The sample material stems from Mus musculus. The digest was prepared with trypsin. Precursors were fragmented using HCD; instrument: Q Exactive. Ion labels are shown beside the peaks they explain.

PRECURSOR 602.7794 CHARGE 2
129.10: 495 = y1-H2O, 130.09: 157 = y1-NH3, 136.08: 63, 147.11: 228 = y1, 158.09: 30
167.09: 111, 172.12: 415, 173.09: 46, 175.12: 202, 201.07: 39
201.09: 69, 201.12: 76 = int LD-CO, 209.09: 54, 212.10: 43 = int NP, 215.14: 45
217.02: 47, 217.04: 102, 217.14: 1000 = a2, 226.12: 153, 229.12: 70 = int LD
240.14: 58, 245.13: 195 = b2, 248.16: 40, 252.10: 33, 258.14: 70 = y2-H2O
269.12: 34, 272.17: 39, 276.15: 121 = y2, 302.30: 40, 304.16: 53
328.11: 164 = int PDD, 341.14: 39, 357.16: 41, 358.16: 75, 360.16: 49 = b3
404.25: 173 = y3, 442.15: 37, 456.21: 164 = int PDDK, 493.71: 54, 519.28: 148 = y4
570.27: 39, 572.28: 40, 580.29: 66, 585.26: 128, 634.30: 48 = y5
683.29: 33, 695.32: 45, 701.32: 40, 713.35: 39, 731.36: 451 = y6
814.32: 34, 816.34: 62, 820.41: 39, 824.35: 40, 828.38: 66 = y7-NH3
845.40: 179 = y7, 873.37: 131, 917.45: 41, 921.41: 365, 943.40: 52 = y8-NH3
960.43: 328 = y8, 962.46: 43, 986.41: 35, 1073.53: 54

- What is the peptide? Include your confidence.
  MLDNPDDKEK (prob. 0.99)

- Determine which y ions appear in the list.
  y1, y2, y3, y4, y5, y6, y7 and y8.

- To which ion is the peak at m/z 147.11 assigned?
  Peak at m/z 147.11, assigned y1: the last residue (K), charge 1+.